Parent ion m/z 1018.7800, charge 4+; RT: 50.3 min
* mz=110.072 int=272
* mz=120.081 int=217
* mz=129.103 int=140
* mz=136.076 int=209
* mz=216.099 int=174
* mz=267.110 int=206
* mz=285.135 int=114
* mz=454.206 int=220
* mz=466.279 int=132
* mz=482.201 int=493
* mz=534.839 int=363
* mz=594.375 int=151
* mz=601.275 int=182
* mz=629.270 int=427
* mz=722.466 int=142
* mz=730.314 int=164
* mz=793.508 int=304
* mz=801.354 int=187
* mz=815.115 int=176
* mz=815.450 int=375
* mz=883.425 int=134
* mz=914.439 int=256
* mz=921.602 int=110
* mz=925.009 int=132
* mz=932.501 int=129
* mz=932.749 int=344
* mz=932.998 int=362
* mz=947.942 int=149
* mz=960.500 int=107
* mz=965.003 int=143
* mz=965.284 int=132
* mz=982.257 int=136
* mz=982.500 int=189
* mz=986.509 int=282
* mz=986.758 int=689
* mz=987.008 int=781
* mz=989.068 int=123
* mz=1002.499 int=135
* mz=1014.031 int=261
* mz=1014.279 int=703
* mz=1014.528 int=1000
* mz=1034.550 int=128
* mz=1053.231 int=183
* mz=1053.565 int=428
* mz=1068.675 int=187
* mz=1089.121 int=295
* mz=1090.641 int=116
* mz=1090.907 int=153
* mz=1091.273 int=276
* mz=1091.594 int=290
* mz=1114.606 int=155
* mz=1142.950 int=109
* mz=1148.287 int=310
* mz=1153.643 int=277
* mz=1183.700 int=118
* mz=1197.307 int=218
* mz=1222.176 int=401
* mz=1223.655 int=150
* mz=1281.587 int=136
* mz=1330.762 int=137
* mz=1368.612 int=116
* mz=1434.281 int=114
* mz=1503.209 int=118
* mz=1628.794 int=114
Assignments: H immonium = 110.072, F immonium = 120.081, y1-H2O = 129.103, Y immonium = 136.076, b2 = 216.099, EH internal = 267.110, HF internal = 285.135, a4 = 454.206, y3 = 466.279, b4 = 482.201, y8++ = 534.839, y4 = 594.375, a5 = 601.275, b5 = 629.270, y5 = 722.466, b6 = 730.314, y6 = 793.508, b7 = 801.354, y19+++ = 815.115, y19+++ isotope = 815.450, b15++ = 883.425, b8 = 914.439, y7 = 921.602, y14++ = 925.009, y30++++ = 932.501, y30++++ isotope = 932.749, y30++++ 2nd isotope = 932.998, b16++ = 947.942, y15++ = 989.068, precursor-H2O++++ = 1014.031, precursor-NH3++++ = 1014.279, precursor-NH3++++ isotope = 1014.528, y25+++ = 1053.231, y25+++ isotope = 1053.565, y8 = 1068.675, y17++ = 1089.121, y27+++ = 1114.606, y28+++ = 1148.287, y18++ = 1153.643, y9 = 1183.700, y29+++ = 1197.307, y19++ = 1222.176, y10 = 1330.762, b12 = 1368.612, b14 = 1628.794
Peptide: SQEHFTALGSFYFLHESLKNIYQFDFKAKKYRK isolated at M+1
How sure: 90%
Modifications: none; Elemental formula: C193H280N48O50; Theoretical neutral mass: 4070.0843 Da; Intensity explained: 73%; From protein: Inositol polyphosphate-5-phosphatase A (INPP5A, Q14642); Residues: 97-129; Organism: Homo sapiens; Observed mass: 4071.091 Da (M+1 peak); Residues the ladder does not order: S1-Q2, G9-Y12, F13-L14, S17-L18, N20-Q23, Y31-K33

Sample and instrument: The sample is from Homo sapiens. Digestion was done with trypsin. Fragmented by HCD.